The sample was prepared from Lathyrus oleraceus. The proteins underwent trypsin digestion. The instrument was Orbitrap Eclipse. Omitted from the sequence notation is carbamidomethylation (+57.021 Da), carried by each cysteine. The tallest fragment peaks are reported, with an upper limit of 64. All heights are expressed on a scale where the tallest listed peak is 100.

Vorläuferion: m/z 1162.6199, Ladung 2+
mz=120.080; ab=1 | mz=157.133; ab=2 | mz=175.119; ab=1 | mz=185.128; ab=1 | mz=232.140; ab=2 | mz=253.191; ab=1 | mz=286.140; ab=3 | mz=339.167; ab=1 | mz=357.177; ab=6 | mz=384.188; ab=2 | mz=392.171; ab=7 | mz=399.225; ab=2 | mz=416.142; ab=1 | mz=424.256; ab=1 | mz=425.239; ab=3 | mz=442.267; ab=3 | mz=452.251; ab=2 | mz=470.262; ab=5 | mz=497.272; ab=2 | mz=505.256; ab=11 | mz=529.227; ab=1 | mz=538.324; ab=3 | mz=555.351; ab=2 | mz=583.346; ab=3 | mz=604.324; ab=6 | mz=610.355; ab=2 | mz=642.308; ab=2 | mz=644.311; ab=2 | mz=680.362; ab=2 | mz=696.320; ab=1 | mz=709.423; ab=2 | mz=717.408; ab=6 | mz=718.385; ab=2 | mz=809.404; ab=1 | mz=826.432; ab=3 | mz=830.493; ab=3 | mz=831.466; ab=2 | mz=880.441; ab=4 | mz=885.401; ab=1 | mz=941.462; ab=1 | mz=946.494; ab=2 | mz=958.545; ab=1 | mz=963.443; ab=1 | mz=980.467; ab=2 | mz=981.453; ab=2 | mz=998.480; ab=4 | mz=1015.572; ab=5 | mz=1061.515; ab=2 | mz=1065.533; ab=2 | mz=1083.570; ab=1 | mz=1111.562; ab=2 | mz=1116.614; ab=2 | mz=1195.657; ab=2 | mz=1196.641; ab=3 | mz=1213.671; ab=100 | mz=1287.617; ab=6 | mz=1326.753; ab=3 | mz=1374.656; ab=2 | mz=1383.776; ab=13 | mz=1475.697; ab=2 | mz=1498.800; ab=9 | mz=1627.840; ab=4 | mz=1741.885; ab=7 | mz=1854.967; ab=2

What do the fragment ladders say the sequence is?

Precursor record: m/z 1162.6199 | charge 2+ | neutral mass 2323.225 Da.

Beginning at water plus a proton (19.018), read the y ions from the C-terminus:
y1 175.119: +156.101 = R
y2 232.140: +57.021 = G
y3 392.171: +160.031 = C(+57.02)
y4 505.256: +113.085 = L/I
y5 604.324: +99.068 = V
y6 717.408: +113.084 = L/I
y7 830.493: +113.085 = L/I
y8 958.545: +128.052 = Q
y9 1015.572: +57.027 = G
y10 1116.614: +101.042 = T
y11 1213.671: +97.057 = P
y12 1326.753: +113.082 = L/I
y13 1383.776: +57.023 = G
y14 1498.800: +115.024 = D
y15 1627.840: +129.040 = E
y16 1741.885: +114.045 = N
y17 1854.967: +113.082 = L/I
The gap from the last y ion to the whole peptide (MH+) is 469.27, which corresponds to a stretch of undetermined residues

b ladder (N-terminus first), start = proton (1.007):
b2 185.128: +184.121 = tentatively A + L/I, order unknown
b4 357.177: +172.049 = tentatively D + G, order unknown
b5 470.262: +113.085 = L/I
b6 583.346: +113.084 = L/I
b8 826.432: +243.086 = tentatively D + Q, or E + N, or G + W, order unknown
b9 941.462: +115.030 = D
b10 998.480: +57.018 = G
b11 1111.562: +113.082 = L/I

From these steps alone: <184.121><172.049>LLNEDGLPTGQLLVLCGR. L is written for L/I.

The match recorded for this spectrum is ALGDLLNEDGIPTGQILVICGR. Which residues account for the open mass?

- AL: calculated 184.121, observed 184.121
- GD: calculated 172.048, observed 172.049
The peptide's calculated mass is 2323.221 Da.

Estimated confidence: 99%
Matched peaks: 1213.671 y11, 1383.776 y13, 505.256 y4, 1498.800 y14, 392.171 y3, 1741.885 y16, 357.177 b4, 717.408 y6, 604.324 y5, 470.262 b5, 1015.572 y9, 1627.840 y15, 998.480 b10, 830.493 y7, 1326.753 y12, 286.140 int(LGD), 442.267 a5, 583.346 b6, 826.432 b8, 1196.641 y11-17, 981.453 b10-17, 1111.562 b11, 452.251 b5-18, 555.351 a6, 399.225 int(LGDL), 1195.657 y11-18, 680.362 b7-17, 1116.614 y10, 610.355 int(PTGQIL), 1854.967 y17, 497.272 int(PTGQI), 384.188 int(PTGQ), 980.467 b10-18, 232.140 y2, 157.133 a2, 809.404 b8-17, 175.119 y1, 1083.570 a11, 958.545 y8, 185.128 b2, 339.167 b4-18, 941.462 b9, 416.142 int(NEDG)